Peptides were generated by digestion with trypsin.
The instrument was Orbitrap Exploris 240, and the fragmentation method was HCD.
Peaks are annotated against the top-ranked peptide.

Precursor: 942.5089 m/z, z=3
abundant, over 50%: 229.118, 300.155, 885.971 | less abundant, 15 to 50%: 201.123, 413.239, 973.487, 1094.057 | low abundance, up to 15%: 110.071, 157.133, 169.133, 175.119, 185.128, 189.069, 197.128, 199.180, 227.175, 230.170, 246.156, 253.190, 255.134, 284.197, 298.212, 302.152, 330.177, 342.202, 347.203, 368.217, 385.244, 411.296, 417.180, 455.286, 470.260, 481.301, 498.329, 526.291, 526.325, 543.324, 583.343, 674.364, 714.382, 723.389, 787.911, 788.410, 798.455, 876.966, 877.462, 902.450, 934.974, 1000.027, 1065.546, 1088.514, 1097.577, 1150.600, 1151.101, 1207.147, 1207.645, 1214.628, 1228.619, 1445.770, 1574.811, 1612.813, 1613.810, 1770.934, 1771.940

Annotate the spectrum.
y1 +R 175.119; y2 +A 246.156; y3 +T 347.203; y5 +PV 543.324; y6 +M 674.364; y7 +N 788.410; y8 +N 902.450; y9 +A 973.487; y10 +D 1088.514; y11 +K(+229.16) 1445.770; y11 2+ 723.389; y12 +E 1574.811; y12 2+ 787.911; y14 +PV 1770.934; y14 2+ 885.971; y16 2+ +LD 1000.027; y17 2+ +M 1065.546; y18 2+ +G 1094.057; y19 2+ +L 1150.600; y20 2+ +L 1207.147; b2 +DL 229.118; b3 +A 300.155; b4 +I 413.239; b5 +L 526.325; y3-NH3 330.177; y11-H2O 2+ 714.382; y14-H2O 2+ 876.966; y14-NH3 2+ 877.462; y15-NH3 2+ 934.974; a2 201.123; a4 385.244; a5 498.329; int LA-CO 157.133; int PV-CO 169.133; int LA 185.128; int GM 189.069; int PV 197.128; int IL-CO 199.180; int IL 227.175; int LLG 284.197; int LAI 298.212; int LGM 302.152; int LAIL 411.296; int GMLD 417.180; int PVEK(+229.16)D 798.455; cleaved tag 230.170; y19 2+ 13C 1151.101; y20 2+ 13C 1207.645; y14 13C 1771.940

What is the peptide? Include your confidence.
1. DLAILLGMLDPVEK(+229.16)DANNMPVTAR (99%)

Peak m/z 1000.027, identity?
The peak at m/z 1000.027 is assigned to y16 2+, which represents the last 16 residues (LDPVEKDANNMPVTAR), charge 2+.

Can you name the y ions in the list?
y1, y2, y3, y5, y6, y7, y8, y9, y10, y11, y12, y14, y16, y17, y18, y19 and y20.